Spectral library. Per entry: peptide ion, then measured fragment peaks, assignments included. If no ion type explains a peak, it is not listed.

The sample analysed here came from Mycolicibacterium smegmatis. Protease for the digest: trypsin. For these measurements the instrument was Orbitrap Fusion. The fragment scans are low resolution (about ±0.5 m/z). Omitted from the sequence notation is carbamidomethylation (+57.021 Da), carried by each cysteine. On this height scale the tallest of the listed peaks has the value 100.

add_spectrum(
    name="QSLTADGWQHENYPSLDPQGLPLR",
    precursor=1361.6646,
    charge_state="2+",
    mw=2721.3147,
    x=[136.1, 175.1, 288.2, 329.1, 368.3, 385.3, 386.3, 413.3, 484.4, 498.3, 555.4, 598.2, 763.4, 780.5, 781.4, 895.4, 1025.6, 1054.2, 1107.6, 1192.7, 1193.6, 1253.4, 1352.9],
    abundance=[4, 16, 5, 6, 5, 16, 4, 8, 4, 4, 5, 5, 5, 100, 29, 5, 4, 9, 5, 19, 12, 6, 15],
    ann=["imm Y", "y_1+", "y_2+", "b_3+", "y_3-NH3+", "y_3+", "y_3+ 13C", "b_4-NH3+", "b_5-NH3+", "y_4+", "y_5+", "b_6-H2O+", "y_7-NH3+", "y_7+", "y_7+ 13C", "y_8+", "y_17++", "y_18++", "b_10-NH3+", "y_11+", "y_11+ 13C", "b_11+", "p-H2O++"]
)
Conf.: confident

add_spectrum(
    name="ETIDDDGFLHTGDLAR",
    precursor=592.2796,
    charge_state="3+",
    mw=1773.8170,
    x=[120.2, 157.1, 175.1, 203.2, 213.2, 229.2, 231.1, 359.3, 442.1, 531.3, 532.2, 543.9, 601.5, 632.4, 633.3, 649.8, 659.0, 716.6, 765.5, 769.4, 770.5, 772.9, 882.6, 883.5],
    abundance=[34, 22, 69, 31, 46, 21, 57, 60, 37, 58, 26, 77, 50, 96, 27, 24, 51, 92, 32, 100, 38, 23, 47, 30],
    ann=["imm F", "y_1-H2O+", "y_1+", "a_2+", "b_2-H2O+", "y_2-NH3+", "b_2+", "y_3+", "y_8++", "y_5+", "y_5+ 13C", "y_10++", "y_11++", "y_6+", "y_6+ 13C", "y_12-H2O++", "y_12++", "y_13++", "b_14++", "y_7+", "y_7+ 13C", "y_14++", "y_8+", "y_8+ 13C"]
)
Conf.: confident

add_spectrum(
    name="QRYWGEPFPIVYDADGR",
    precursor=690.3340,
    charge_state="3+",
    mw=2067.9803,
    x=[120.2, 136.1, 159.1, 175.1, 215.3, 232.1, 418.3, 420.4, 459.2, 503.5, 532.7, 577.2, 696.4, 795.5, 796.4, 820.5, 908.5, 1005.6, 1006.6, 1064.6],
    abundance=[79, 100, 62, 53, 33, 82, 38, 29, 31, 52, 41, 29, 97, 89, 38, 67, 32, 72, 39, 88],
    ann=["imm F", "imm Y", "imm W", "y_1+", "y_2-NH3+", "y_2+", "y_4+", "a_3+", "b_7++", "y_9++", "b_8++", "y_10++", "y_6+", "y_7+", "y_7+ 13C", "b_6+", "y_8+", "y_9+", "y_9+ 13C", "b_8+"]
)
Conf.: confident

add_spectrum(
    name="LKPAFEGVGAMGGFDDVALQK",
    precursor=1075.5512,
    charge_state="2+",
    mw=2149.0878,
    x=[129.2, 147.2, 242.2, 257.1, 258.1, 275.1, 388.3, 441.2, 459.3, 557.2, 558.3, 673.4, 871.2, 955.2, 970.6, 1019.3, 1049.5, 1050.6, 1180.7, 1308.7, 1309.7],
    abundance=[100, 24, 33, 41, 51, 21, 46, 13, 65, 15, 34, 18, 13, 52, 14, 19, 38, 14, 32, 54, 19],
    ann=["y_1-H2O+", "y_1+", "b_2+", "y_2-H2O+", "y_2-NH3+", "y_2+", "y_3+", "y_4-H2O+", "y_4+", "b_5+", "y_5+", "y_6+", "y_17++", "y_19++", "b_10+", "y_20++", "y_10+", "y_10+ 13C", "y_11+", "y_13+", "y_13+ 13C"]
)
Conf.: confident

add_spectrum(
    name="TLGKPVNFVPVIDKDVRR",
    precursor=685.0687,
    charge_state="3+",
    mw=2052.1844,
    x=[175.1, 197.2, 215.2, 272.2, 337.3, 400.3, 430.2, 451.2, 545.4, 549.5, 552.3, 599.2, 673.4, 729.5, 779.4, 827.8, 920.4, 1097.7, 1098.7],
    abundance=[21, 8, 10, 8, 12, 7, 27, 12, 7, 16, 27, 12, 15, 21, 9, 100, 27, 15, 7],
    ann=["y_1+", "b_2-H2O+", "b_2+", "b_3+", "y_5++", "b_4+", "y_3+", "y_7++", "y_4+", "y_9++", "y_14+++", "y_10++", "y_5+", "y_12++", "y_13++", "y_14++", "y_16++", "y_9+", "y_9+ 13C"]
)
Conf.: confident

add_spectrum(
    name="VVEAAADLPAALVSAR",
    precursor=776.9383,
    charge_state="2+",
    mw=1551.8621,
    x=[157.1, 171.1, 175.1, 199.2, 229.1, 246.1, 300.2, 328.2, 371.3, 399.2, 432.2, 440.3, 442.3, 452.3, 470.3, 541.4, 616.4, 656.4, 670.4, 767.6, 784.5, 785.5, 897.6, 898.6, 1012.6, 1013.7, 1083.7, 1084.6, 1154.6, 1155.7, 1225.7, 1354.8],
    abundance=[7, 39, 27, 37, 14, 6, 15, 22, 21, 17, 9, 8, 15, 8, 13, 6, 8, 9, 6, 7, 100, 28, 47, 13, 40, 13, 35, 11, 28, 9, 19, 10],
    ann=["y_1-H2O+", "a_2+", "y_1+", "b_2+", "y_2-NH3+", "y_2+", "a_3+", "b_3+", "a_4+", "b_4+", "y_4+", "y_9-H2O++", "a_5+", "b_5-H2O+", "b_5+", "b_6+", "y_6+", "b_7+", "y_7-NH3+", "y_8-NH3+", "y_8+", "y_8+ 13C", "y_9+", "y_9+ 13C", "y_10+", "y_10+ 13C", "y_11+", "y_11+ 13C", "y_12+", "y_12+ 13C", "y_13+", "y_14+"]
)
Conf.: confident